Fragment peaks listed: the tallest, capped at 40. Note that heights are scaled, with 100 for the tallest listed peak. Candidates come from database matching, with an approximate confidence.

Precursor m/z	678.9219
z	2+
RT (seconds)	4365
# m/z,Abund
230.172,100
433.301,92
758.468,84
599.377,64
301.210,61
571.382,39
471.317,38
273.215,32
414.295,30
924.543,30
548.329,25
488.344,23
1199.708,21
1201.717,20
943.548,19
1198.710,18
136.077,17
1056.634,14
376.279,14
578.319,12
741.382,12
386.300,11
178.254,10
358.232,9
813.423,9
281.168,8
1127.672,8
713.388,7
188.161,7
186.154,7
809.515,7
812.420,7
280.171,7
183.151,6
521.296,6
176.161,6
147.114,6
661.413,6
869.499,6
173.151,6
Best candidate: [+229.1629]-ALGQPIDGK[+229.1629]
Estimated confidence: 0.99
Modified residues: a TMT 6/10/11-plex tag on the N-terminus and a TMT 6/10/11-plex tag on K9
Calculated mass: 1355.8178 Da
Error: +8.4 ppm
Explained intensity: 74%
Cleavages seen: 8 of 8
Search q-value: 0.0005
Species: Desulfitobacterium hafniense
Neutral mass: 1355.829 Da
Termini: one end was not made by the enzyme
Order taken from the database: none
Labelled peaks:
* 376.279 = y_1+
* 433.301 = y_2+
* 548.329 = y_3+
* 661.413 = y_4+
* 758.468 = y_5+
* 943.548 = y_7+
* 1056.634 = y_8+
* 301.210 = b_1+
* 414.295 = b_2+
* 471.317 = b_3+
* 599.377 = b_4+
* 809.515 = b_6+
* 924.543 = b_7+
* 869.499 = y_6-NH3+
* 273.215 = a_1+
* 386.300 = a_2+
* 571.382 = a_4+
* 230.172 = tag ion

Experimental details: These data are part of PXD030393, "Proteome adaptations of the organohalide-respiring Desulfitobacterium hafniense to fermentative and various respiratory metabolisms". The sample analysed here came from Desulfitobacterium hafniense DCB-2. The enzyme used for digestion was trypsin. Peptides were fragmented with HCD and the spectra were recorded on Orbitrap Fusion Lumos.